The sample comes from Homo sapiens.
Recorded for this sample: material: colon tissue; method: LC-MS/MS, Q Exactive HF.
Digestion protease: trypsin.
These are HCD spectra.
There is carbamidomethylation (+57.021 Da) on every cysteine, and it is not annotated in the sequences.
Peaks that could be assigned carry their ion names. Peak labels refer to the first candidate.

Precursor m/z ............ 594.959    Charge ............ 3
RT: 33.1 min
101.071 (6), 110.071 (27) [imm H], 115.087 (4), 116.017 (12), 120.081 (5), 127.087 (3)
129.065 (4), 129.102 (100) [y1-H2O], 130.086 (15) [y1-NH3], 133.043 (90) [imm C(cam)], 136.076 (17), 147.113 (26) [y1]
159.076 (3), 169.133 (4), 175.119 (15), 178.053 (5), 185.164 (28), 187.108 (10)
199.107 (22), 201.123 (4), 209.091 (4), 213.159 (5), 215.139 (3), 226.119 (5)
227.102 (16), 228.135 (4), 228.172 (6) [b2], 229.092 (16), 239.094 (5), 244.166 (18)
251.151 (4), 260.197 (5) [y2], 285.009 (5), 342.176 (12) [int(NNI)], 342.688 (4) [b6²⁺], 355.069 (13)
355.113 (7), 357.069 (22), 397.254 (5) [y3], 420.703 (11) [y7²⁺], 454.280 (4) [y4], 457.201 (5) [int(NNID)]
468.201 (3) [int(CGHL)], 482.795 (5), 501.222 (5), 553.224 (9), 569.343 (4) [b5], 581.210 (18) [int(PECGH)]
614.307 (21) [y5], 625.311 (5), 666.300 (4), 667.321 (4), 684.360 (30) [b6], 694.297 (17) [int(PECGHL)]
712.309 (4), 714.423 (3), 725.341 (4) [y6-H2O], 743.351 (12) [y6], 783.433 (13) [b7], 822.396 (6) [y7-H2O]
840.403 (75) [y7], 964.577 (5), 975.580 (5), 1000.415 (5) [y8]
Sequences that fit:
  VKNNIDVCPECGHLK 99%
PTMs: only the fixed ones
Formula: C74H123N23O24S2
Explained intensity: 62%
Cleavages seen: 11 of 14
Organism: Homo sapiens
Residues the ladder does not order: V1-K2, N3-I5